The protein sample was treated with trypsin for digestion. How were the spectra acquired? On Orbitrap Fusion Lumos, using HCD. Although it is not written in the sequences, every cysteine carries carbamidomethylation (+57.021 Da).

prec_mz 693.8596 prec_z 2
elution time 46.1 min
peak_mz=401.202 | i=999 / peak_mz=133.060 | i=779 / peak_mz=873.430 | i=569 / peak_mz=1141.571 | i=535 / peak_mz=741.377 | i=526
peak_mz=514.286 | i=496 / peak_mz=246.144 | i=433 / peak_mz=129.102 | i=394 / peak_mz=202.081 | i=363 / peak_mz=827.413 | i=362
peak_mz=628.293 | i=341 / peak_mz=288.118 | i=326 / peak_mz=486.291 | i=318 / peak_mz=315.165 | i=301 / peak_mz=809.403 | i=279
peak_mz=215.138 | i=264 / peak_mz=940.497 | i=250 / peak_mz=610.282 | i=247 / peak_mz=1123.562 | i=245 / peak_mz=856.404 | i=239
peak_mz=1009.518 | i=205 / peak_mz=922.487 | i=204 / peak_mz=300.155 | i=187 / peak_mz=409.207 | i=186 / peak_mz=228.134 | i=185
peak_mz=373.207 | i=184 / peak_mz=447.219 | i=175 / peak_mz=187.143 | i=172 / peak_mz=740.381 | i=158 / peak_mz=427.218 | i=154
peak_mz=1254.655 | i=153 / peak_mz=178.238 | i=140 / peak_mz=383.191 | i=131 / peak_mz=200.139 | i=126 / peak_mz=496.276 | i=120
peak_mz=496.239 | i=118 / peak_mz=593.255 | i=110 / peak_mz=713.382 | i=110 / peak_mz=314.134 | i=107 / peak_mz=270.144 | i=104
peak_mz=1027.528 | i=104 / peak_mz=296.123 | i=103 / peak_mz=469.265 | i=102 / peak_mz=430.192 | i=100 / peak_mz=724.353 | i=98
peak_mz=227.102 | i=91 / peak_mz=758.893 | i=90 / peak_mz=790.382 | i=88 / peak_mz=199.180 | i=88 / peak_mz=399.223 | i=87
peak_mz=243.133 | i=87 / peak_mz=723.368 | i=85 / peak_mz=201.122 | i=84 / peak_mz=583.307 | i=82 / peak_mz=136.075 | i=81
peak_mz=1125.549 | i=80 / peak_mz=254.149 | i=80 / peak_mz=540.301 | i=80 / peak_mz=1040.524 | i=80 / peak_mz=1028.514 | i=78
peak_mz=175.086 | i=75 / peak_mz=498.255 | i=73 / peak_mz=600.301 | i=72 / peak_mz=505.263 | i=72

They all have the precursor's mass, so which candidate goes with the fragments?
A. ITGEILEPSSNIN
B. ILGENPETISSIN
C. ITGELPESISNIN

ITGELPESISNIN, candidate C. Ion matches (b and y): 11 for A, 4 for B and 13 for C.

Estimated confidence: 99%
Identified fragments:
133.06: y_1
246.14: y_2
447.22: y_4
873.43: y_8
215.14: b_2
401.20: b_4
514.29: b_5
740.38: b_7
827.41: b_8
940.50: b_9
1027.53: b_10
1141.57: b_11
1254.66: b_12
228.13: y_2-H2O
430.19: y_4-NH3
856.40: y_8-NH3
254.15: b_3-H2O
383.19: b_4-H2O
496.28: b_5-H2O
809.40: b_8-H2O
922.49: b_9-H2O
1009.52: b_10-H2O
1123.56: b_11-H2O
187.14: a_2
373.21: a_4
486.29: a_5
201.12: internal SI
202.08: internal SN
227.10: internal PE
243.13: internal EL
288.12: internal TGE
296.12: internal PES-H2O
300.16: internal GEL
314.13: internal PES
315.17: internal ISN
427.22: internal LPES
628.29: internal PESISN